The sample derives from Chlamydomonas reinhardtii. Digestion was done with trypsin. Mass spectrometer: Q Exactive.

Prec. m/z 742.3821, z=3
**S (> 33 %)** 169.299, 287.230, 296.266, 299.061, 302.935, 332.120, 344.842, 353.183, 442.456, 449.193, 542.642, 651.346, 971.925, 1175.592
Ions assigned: y11 (1175.592), b3 (353.183), y6 (651.346)
Assignment: (-17.03)-QLQLLGSGAAQPPDSQPGQPPR
How sure: tentative
Precursor neutral mass: 2224.124 Da